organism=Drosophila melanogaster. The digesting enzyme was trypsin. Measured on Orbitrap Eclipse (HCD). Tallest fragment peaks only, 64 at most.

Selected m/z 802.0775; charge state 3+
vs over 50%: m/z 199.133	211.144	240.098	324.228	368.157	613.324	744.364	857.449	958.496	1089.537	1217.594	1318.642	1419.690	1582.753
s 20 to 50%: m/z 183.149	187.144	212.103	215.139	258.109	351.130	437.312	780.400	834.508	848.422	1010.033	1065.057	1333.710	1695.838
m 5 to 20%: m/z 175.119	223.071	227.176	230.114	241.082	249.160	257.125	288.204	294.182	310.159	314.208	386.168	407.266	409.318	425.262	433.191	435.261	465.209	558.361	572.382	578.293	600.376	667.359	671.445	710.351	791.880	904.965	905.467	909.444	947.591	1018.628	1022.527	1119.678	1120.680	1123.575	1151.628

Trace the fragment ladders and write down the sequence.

Precursor at m/z 802.0775 and 3+, hence neutral mass 2403.211 Da.

y ions: C-terminus first, starting mass water plus a proton (19.018):
y1 175.119: +156.101 = R
y2 288.204: +113.085 = L/I
y3 425.262: +137.058 = H
y5 613.324: +188.062 = a gap that fits G + M, or S + T (order open)
y6 744.364: +131.040 = M
y7 857.449: +113.085 = L/I
y8 958.496: +101.047 = T
y9 1089.537: +131.041 = M
y10 1217.594: +128.057 = Q
y11 1318.642: +101.048 = T
y12 1419.690: +101.048 = T
y13 1582.753: +163.063 = Y
y14 1695.838: +113.085 = L/I
The last y ion falls 708.38 short of MH+, which corresponds to a stretch that the mass alone does not identify

From a start of one proton (1.007), the b ions read from the N-terminal end:
b2 258.109: +257.102 = a gap that fits A + W, or C(+57.02) + P, or E + Q (order open)
b3 386.168: +128.059 = Q

Between the cleavages of b 386.168 and y 1695.838, by the precursor mass: 323.22 = a stretch that the mass alone does not identify

These singly charged ions give only part of the sequence: (257.102 Da)Q(323.22 Da)LYTTQMTLM(188.062 Da)HLR. Mass does not tell L from I, so L stands for either.

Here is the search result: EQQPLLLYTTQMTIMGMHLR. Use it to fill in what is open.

Gap 257.102 -> EQ (257.101)
Gap 323.22 -> PLL (323.221)
Gap 188.062 -> GM (188.062)
The peptide's calculated mass is 2403.211 Da.

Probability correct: 0.99
Identified fragments: y1 at 175.119, y2 at 288.204, y3 at 425.262, y5 at 613.324, y6 at 744.364, y7 at 857.449, y8 at 958.496, y9 at 1089.537, y10 at 1217.594, y11 at 1318.642, y12 at 1419.690, y12++ at 710.351, y13 at 1582.753, y13++ at 791.880, y14 at 1695.838, y14++ at 848.422, y15++ at 904.965, y17++ at 1010.033, b2 at 258.109, b3 at 386.168, y18-H2O++ at 1065.057, b2-H2O at 240.098, b2-NH3 at 241.082, b3-H2O at 368.157, b4-H2O at 465.209, b5-H2O at 578.293, a2 at 230.114, internal PL-CO at 183.149, internal TI-CO at 187.144, internal PL at 211.144, internal TI at 215.139, internal LL at 227.176, internal QQ at 257.125, internal PLL at 324.228, internal IMGM at 433.191, internal PLLL at 437.312, internal PLLLY at 600.376, y15++ iso1 at 905.467